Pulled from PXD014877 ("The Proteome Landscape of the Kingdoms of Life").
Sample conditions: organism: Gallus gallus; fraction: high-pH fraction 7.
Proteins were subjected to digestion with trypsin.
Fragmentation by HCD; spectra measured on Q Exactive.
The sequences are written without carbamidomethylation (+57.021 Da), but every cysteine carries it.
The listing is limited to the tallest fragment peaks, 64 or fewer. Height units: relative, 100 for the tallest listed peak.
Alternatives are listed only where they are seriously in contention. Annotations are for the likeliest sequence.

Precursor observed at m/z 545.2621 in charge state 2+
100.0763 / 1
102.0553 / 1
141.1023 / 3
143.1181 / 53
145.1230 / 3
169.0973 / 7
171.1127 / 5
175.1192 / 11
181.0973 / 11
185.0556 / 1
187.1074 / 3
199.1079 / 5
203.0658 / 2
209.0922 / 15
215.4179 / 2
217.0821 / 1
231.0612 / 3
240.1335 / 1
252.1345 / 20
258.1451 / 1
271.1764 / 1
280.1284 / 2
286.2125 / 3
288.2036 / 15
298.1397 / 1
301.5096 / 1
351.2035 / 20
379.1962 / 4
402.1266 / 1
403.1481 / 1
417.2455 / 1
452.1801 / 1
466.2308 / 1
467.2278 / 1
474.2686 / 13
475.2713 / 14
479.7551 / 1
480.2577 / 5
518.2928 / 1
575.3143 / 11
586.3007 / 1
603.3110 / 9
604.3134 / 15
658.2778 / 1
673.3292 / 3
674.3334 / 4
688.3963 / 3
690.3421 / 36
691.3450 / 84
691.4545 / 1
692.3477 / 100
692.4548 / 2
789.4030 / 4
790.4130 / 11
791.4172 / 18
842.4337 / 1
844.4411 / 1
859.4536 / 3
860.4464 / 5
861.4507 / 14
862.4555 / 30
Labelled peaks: 175.12 [y1], 417.25 [y3], 518.29 [y4], 575.31 [y5], 688.40 [y6], 231.06 [b2], 402.13 [b4], 842.43 [y8-NH3], 203.07 [a2], 102.06 [imm(E)]
Assignment: DDGNLGTIER [0.85]
Molecular formula: C43H72N14O19
Cleavages seen: 6 of 9
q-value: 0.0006
Observed mass: 1088.510 Da
Order not shown by the fragments: G3-N4, I8-E9
Probably co-isolated: EPAVSEGELR, charge 2, m/z 543.78; its peaks: 288.20 [y2], 298.14 [b3], 474.27 [y4], 603.31 [y5], 690.34 [y6], 860.45 [y8]